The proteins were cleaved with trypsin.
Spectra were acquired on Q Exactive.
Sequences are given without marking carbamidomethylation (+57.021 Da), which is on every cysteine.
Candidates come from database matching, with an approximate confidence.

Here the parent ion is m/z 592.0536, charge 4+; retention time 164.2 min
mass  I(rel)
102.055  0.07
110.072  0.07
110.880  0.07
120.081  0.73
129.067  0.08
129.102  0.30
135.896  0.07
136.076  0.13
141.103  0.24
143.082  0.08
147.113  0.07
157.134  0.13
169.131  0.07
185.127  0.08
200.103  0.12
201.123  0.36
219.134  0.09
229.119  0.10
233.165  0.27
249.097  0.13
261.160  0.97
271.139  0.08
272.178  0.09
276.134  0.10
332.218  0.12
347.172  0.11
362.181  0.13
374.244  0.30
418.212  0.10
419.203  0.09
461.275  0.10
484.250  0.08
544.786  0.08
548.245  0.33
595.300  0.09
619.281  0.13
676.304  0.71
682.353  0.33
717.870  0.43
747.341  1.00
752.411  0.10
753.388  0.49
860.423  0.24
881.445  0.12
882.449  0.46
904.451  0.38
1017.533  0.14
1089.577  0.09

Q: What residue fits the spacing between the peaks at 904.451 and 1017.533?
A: With a residue mass of 113.084, leucine or isoleucine (L/I) matches the gap of 113.082.

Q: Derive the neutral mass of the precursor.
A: 2364.185 Da, obtained as 4 × (m/z − 1.00728).

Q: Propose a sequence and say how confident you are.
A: [-17.0265]-QHLGEAGALAAGAFALYEKHEAK
Assignment confidence: 0.99

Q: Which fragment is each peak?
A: Imm-E = 102.055, Imm-H = 110.072, Imm-F = 120.081, int. AG = 129.067, y1-H2O = 129.102, Imm-Y = 136.076, int. AA = 143.082, y1 = 147.113, int. AL-CO = 157.134, int. AL = 185.127, int. AGA = 200.103, y2-NH3 = 201.123, b2 = 249.097, int. AAGA = 271.139, int. GAF = 276.134, int. AGAF = 347.172, b3 = 362.181, b4 = 419.203, y4 = 484.250, y9++ = 544.786, b5 = 548.245, b6 = 619.281, b7 = 676.304, y12++ = 682.353, y13++ = 717.870, b8 = 747.341, y14++ = 753.388, b9 = 860.423, y7 = 904.451, y8 = 1017.533

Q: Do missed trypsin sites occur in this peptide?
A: Missed cleavages: 1; C-terminal to K19.